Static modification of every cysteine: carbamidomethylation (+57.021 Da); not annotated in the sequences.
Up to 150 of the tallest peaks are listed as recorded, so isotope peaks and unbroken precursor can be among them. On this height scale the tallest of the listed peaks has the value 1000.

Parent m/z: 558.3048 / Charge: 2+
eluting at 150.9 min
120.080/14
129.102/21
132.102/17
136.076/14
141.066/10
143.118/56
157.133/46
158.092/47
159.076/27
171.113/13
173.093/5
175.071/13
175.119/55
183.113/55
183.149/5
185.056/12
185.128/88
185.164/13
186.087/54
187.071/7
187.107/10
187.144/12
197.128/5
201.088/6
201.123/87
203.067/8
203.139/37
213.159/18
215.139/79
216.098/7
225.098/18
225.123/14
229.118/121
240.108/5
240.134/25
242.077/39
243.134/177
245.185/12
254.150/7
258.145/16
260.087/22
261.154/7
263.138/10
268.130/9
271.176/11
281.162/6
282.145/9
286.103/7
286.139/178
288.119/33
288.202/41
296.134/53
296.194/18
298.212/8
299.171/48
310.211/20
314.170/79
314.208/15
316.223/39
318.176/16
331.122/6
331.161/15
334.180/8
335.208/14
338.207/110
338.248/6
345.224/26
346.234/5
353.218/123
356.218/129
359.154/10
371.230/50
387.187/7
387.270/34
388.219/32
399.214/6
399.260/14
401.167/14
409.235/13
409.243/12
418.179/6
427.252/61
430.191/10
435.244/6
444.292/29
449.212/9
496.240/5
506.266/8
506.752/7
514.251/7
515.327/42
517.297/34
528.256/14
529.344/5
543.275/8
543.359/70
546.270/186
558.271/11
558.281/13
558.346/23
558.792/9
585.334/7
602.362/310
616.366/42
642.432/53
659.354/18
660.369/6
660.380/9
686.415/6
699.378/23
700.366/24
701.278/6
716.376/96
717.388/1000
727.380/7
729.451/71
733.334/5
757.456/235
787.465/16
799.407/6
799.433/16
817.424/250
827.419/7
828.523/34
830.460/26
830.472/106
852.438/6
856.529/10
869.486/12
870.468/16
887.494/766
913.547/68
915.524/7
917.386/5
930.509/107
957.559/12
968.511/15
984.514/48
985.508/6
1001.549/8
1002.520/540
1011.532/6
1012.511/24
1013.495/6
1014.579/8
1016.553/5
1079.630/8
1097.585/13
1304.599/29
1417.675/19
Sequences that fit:
1. LDGIDSQVLR (99%)
PTMs: none; Formula: C47H82N14O17; Mass error: -2.9 ppm; Explained intensity: 51%; Backbone bonds with an ion: 9 of 9; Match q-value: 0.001; From protein: Polyribonucleotide nucleotidyltransferase (pnp, A0A6N2UAL8); Protein's organism: Schaalia odontolytica; Neutral mass: 1114.595 Da; Stretches of unproven order: none
Labelled peaks: {"175.119": "y1", "288.202": "y2", "387.270": "y3", "515.327": "y4", "602.362": "y5", "717.388": "y6", "830.472": "y7", "887.494": "y8", "1002.520": "y9", "229.118": "b2", "286.139": "b3", "514.251": "b5", "158.092": "y1-NH3", "271.176": "y2-NH3", "585.334": "y5-NH3", "699.378": "y6-H2O", "700.366": "y6-NH3", "869.486": "y8-H2O", "870.468": "y8-NH3", "435.244": "y8-H2O 2+", "984.514": "y9-H2O", "268.130": "b3-H2O", "496.240": "b5-H2O", "201.123": "a2", "258.145": "a3", "143.118": "GI-CO internal", "171.113": "GI internal", "175.071": "DS-CO internal", "185.056": "DS-H2O internal", "185.164": "VL-CO internal", "203.067": "DS internal", "213.159": "VL internal", "216.098": "SQ internal", "331.122": "DSQ internal", "401.167": "DGID internal", "430.191": "DSQV internal"}

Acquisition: This sample is of Schaalia odontolytica origin. The study asks how association with the ultrasmall epibiont Saccharibacteria (TM7) changes its host bacterium Schaalia odontolytica XH001 and its ability to induce periodontal inflammation. Cell wall proteomes of XH001 cultures with and without the TM7 epibiont (5 biological replicates each) were compared by nanoLC-MS/MS. Experimental condition: material: cell wall; medium: brain heart infusion (BHI) broth; time: 24 h growth; extract: mutanolysin-released cell wall proteins. Protein cleavage by trypsin. Instrument = Orbitrap Fusion.